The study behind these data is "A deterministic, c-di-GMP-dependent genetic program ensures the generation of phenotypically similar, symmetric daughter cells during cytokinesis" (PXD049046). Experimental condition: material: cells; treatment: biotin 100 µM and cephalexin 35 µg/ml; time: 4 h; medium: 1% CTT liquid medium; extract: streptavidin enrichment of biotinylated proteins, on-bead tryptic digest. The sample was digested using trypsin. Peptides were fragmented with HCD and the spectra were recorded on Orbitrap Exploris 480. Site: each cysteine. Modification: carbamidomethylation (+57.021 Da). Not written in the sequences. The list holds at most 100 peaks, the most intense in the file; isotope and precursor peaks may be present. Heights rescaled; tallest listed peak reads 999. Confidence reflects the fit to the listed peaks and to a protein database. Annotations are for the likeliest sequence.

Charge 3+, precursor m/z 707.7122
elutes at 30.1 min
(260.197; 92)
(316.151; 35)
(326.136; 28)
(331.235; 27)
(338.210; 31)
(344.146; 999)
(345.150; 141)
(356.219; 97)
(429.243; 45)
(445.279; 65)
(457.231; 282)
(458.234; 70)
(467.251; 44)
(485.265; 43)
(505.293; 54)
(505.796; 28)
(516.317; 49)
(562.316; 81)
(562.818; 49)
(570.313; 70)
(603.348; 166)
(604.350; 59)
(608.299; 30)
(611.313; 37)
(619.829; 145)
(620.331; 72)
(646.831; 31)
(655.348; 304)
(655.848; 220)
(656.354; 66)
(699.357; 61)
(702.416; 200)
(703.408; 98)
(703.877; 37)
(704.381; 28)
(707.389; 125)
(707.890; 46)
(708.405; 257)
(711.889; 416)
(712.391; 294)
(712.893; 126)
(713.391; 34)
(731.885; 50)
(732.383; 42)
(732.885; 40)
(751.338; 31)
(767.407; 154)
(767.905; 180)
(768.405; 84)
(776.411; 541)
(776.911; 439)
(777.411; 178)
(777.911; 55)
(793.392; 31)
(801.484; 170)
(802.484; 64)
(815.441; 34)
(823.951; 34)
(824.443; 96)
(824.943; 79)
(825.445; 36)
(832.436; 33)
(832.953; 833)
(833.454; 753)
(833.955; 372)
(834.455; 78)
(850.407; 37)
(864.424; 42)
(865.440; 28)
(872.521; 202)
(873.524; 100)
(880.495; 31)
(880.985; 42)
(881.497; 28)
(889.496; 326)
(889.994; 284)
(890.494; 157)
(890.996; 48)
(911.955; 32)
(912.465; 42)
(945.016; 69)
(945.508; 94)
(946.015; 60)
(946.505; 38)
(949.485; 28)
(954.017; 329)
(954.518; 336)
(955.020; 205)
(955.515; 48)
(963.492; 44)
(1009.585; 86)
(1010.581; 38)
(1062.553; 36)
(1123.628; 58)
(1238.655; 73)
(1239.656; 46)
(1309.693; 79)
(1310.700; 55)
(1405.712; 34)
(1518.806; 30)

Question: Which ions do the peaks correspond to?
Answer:
344.146: b3
832.953: y17^2
833.454: y17^2+i
776.411: y16^2
776.911: y16^2+i
711.889: y15^2
833.955: y17^2+2i
954.518: y19^2+i
954.017: y19^2
889.496: y18^2
655.348: y14^2
712.391: y15^2+i
889.994: y18^2+i
457.231: b4
655.848: y14^2+i
955.020: y19^2+2i
872.521: y10
702.416: y8
767.905: y16-17^2
777.411: y16^2+2i
801.484: y9
603.348: y7
890.494: y18^2+2i
767.407: y16-18^2
619.829: y13^2
345.150: b3+i
712.893: y15^2+2i
873.524: y10+i
356.219: int(EIL)
824.443: y17-17^2
945.508: y19-17^2
260.197: y2
1009.585: y11
768.405: y16-17^2+i
562.316: y12^2
824.943: y17-17^2+i
1309.693: y14
834.455: y17^2+3i
1238.655: y13
620.331: y13^2+i
458.234: b4+i
570.313: b5
945.016: y19-18^2
656.354: y14^2+2i
445.279: y5
802.484: y9+i
699.357: b6
946.015: y19-17^2+i
604.350: y7+i
1123.628: y12
777.911: y16^2+3i
1310.700: y14+i
505.293: y11^2
516.317: y6
562.818: y12^2+i
890.996: y18^2+3i
955.515: y19^2+3i
1239.656: y13+i
485.265: int(EILE)
880.985: y18-17^2
1010.581: y11+i
611.313: y13-17^2
825.445: y17-17^2+2i
316.151: a3
713.391: y15^2+3i
823.951: y17-18^2
880.495: y18-18^2
338.210: int(EIL-18)
646.831: y14-17^2
326.136: b3-18
505.796: y11^2+i
331.235: y3

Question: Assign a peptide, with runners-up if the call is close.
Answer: DVEILELADNHAVVSAGGALK, 0.99

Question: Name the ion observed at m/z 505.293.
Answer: m/z 505.293, ion y11^2, the last 11 residues (HAVVSAGGALK), charge 2+.

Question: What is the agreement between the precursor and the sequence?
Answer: +1.6 ppm, based on a calculated m/z of 707.7111.